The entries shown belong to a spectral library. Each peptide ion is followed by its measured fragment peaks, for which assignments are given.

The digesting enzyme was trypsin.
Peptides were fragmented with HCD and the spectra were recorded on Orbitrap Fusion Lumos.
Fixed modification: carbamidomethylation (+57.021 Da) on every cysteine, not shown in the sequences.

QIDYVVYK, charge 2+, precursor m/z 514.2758
[101.07:12] [a1]
[120.08:10]
[129.07:21]
[129.10:33] [y1-H2O]
[130.09:23] [y1-NH3]
[136.08:100] [imm Y]
[147.11:56] [y1]
[169.13:6]
[171.15:4]
[196.14:19]
[197.13:89]
[213.98:4]
[214.16:38] [a2]
[224.14:6] [b2-H2O]
[225.12:17] [b2-NH3]
[235.14:16] [internal-YV-CO]
[251.10:19] [internal-DY-CO]
[263.14:10] [internal-YV]
[279.10:21] [internal-DY]
[292.16:9] [y2-H2O]
[310.18:82] [y2]
[339.17:6] [b3-H2O]
[340.15:11] [b3-NH3]
[378.17:33] [internal-DYV]
[409.24:43] [y3]
[474.23:8]
[475.22:10]
[477.23:9] [internal-DYVV]
[491.25:6] [internal-IDYV]
[502.23:21] [b4-H2O]
[503.22:7]
[505.27:16] [prec-H2O++]
[508.31:23] [y4]
[601.30:32] [b5-H2O]
[671.38:11] [y5]
[700.37:23] [b6-H2O]
[786.40:30] [y6]
[795.69:4]
P(correct): 99%

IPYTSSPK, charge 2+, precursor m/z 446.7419
[102.06:4]
[110.07:18]
[120.08:8]
[129.10:34] [y1-H2O]
[130.09:7] [y1-NH3]
[136.08:18] [imm Y]
[147.11:13] [y1]
[149.02:14]
[149.05:8]
[159.11:7]
[167.03:3]
[167.06:14]
[175.12:7]
[183.15:14] [a2]
[211.14:7] [b2]
[225.04:3]
[226.15:8] [y2-H2O]
[233.13:39] [internal-PY-CO]
[244.17:40] [y2]
[260.20:3]
[261.12:16] [internal-PY]
[272.18:4]
[273.14:7]
[293.15:4]
[299.06:16]
[327.08:3]
[331.20:9] [y3]
[359.03:11]
[360.03:32]
[361.03:15]
[362.17:5] [internal-PYT]
[369.12:8]
[381.20:16] [y7-H2O++]
[390.20:100] [y7++]
[418.23:9] [y4]
[518.22:10]
[519.28:50] [y5]
[536.24:7] [internal-PYTSS]
[664.34:6]
[665.35:4]
[682.34:75] [y6]
[779.39:53] [y7]
P(correct): 99%